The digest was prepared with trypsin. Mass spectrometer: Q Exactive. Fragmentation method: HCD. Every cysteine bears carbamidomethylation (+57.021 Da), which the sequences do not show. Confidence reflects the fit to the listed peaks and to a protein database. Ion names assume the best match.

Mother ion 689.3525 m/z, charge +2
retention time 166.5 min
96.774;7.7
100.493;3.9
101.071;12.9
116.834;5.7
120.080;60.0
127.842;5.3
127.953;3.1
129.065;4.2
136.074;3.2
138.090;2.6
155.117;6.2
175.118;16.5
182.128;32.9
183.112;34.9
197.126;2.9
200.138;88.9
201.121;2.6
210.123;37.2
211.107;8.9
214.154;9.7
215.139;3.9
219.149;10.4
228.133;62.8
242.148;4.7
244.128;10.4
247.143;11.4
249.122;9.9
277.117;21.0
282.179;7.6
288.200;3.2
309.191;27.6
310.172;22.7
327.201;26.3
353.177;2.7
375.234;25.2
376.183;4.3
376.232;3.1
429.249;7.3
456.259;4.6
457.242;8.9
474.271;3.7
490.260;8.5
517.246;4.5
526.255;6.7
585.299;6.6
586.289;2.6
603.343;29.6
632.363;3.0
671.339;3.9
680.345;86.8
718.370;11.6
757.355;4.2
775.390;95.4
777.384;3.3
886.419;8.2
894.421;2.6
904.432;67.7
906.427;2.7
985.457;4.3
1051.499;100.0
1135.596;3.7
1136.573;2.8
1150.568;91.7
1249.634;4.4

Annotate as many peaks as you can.
ion	m/z
y1+ +R	175.118
y2+ +L	288.200
y3+ +S	375.234
y4+ +D	490.260
y5+ +L	603.343
y6+ +D	718.370
y7+ +G	775.390
y8+ +E	904.432
y9+ +F	1051.499
y9++	526.255
y10+ +V	1150.568
y11+ +V	1249.634
b2+ +QV	228.133
b3+ +V	327.201
b4+ +F	474.271
y8-H2O+	886.419
y9-H2O++	517.246
b2-H2O+	210.123
b2-NH3+	211.107
b3-H2O+	309.191
b3-NH3+	310.172
b4-H2O+	456.259
b4-NH3+	457.242
b5-H2O+	585.299
b5-NH3+	586.289
b9-H2O+	985.457
a1+	101.071
a2+	200.138
precursor-H2O++	680.345
internal SL-H2O	183.112
internal SL	201.121
internal VF-CO	219.149
internal VF	247.143
internal FE-CO	249.122
internal FE	277.117
internal VFE	376.183
immonium F	120.080

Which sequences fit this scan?
QVVFEGDLDSLR
Match probability: 99%

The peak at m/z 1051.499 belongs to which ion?
m/z 1051.499 represents y9+, namely the last 9 residues (FEGDLDSLR), charge 1+.